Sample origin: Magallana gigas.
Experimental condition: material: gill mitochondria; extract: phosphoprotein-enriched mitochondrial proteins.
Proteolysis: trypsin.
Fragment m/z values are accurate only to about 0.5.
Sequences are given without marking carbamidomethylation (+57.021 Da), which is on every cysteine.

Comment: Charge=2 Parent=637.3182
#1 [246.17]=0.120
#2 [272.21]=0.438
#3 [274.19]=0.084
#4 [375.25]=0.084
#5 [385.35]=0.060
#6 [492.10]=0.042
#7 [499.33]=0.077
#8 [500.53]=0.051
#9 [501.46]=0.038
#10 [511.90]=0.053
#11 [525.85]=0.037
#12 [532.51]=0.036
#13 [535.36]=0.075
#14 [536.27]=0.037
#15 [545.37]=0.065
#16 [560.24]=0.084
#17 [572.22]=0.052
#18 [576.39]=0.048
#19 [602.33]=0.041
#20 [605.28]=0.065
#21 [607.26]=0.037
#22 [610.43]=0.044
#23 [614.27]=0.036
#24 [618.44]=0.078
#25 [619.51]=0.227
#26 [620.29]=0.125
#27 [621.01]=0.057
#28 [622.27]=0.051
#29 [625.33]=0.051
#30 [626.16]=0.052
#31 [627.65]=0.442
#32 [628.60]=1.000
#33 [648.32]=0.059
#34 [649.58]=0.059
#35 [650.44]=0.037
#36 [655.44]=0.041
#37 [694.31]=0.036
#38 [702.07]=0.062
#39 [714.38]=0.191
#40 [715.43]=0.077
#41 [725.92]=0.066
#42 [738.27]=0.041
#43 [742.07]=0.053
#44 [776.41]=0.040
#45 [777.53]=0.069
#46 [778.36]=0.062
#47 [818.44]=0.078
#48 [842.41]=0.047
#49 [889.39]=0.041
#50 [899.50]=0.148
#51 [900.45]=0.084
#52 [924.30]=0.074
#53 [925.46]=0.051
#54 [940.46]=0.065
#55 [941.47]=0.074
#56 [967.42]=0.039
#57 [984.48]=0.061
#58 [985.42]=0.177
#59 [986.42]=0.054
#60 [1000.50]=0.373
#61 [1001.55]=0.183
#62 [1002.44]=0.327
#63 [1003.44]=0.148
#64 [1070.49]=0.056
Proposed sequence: CITGQSQNIPR
Confidence: 99%
Modifications: only the fixed ones
Chemical formula: C51H88N18O18S
Calculated monoisotopic mass: 1272.6245 Da
Error: -2.1 ppm
Backbone bonds with an ion: 7 of 10
Neutral mass: 1272.622 Da
Residues whose order the peaks leave open: C1-I2, S6-Q7, P10-R11
Annotated peaks:
#1 [246.17]=0.120 (a(2)+)
#2 [272.21]=0.438 (y(2)+)
#3 [274.19]=0.084 (b(2)+)
#4 [375.25]=0.084 (b(3)+)
#5 [385.35]=0.060 (y(3)+)
#6 [492.10]=0.042 (n/a)
#7 [499.33]=0.077 (y(4)+)
#8 [500.53]=0.051 (n/a)
#9 [501.46]=0.038 (n/a)
#10 [511.90]=0.053 (n/a)
#11 [525.85]=0.037 (n/a)
#12 [532.51]=0.036 (n/a)
#13 [535.36]=0.075 (n/a)
#14 [536.27]=0.037 (n/a)
#15 [545.37]=0.065 (n/a)
#16 [560.24]=0.084 (b(5)+)
#17 [572.22]=0.052 (n/a)
#18 [576.39]=0.048 (n/a)
#19 [602.33]=0.041 (n/a)
#20 [605.28]=0.065 (n/a)
#21 [607.26]=0.037 (n/a)
#22 [610.43]=0.044 (y(5)-NH3+)
#23 [614.27]=0.036 (n/a)
#24 [618.44]=0.078 (n/a)
#25 [619.51]=0.227 (n/a)
#26 [620.29]=0.125 (n/a)
#27 [621.01]=0.057 (n/a)
#28 [622.27]=0.051 (n/a)
#29 [625.33]=0.051 (n/a)
#30 [626.16]=0.052 (n/a)
#31 [627.65]=0.442 (n/a)
#32 [628.60]=1.000 (precursor-H2O++)
#33 [648.32]=0.059 (n/a)
#34 [649.58]=0.059 (n/a)
#35 [650.44]=0.037 (n/a)
#36 [655.44]=0.041 (n/a)
#37 [694.31]=0.036 (n/a)
#38 [702.07]=0.062 (n/a)
#39 [714.38]=0.191 (y(6)+)
#40 [715.43]=0.077 (y(6)+ 13C)
#41 [725.92]=0.066 (n/a)
#42 [738.27]=0.041 (n/a)
#43 [742.07]=0.053 (n/a)
#44 [776.41]=0.040 (n/a)
#45 [777.53]=0.069 (n/a)
#46 [778.36]=0.062 (n/a)
#47 [818.44]=0.078 (n/a)
#48 [842.41]=0.047 (y(7)+)
#49 [889.39]=0.041 (b(8)+)
#50 [899.50]=0.148 (y(8)+)
#51 [900.45]=0.084 (y(8)+ 13C)
#52 [924.30]=0.074 (n/a)
#53 [925.46]=0.051 (n/a)
#54 [940.46]=0.065 (n/a)
#55 [941.47]=0.074 (n/a)
#56 [967.42]=0.039 (n/a)
#57 [984.48]=0.061 (b(9)-H2O+)
#58 [985.42]=0.177 (b(9)-NH3+)
#59 [986.42]=0.054 (b(9)-NH3+ 13C)
#60 [1000.50]=0.373 (y(9)+)
#61 [1001.55]=0.183 (y(9)+ 13C)
#62 [1002.44]=0.327 (b(9)+)
#63 [1003.44]=0.148 (b(9)+ 13C)
#64 [1070.49]=0.056 (n/a)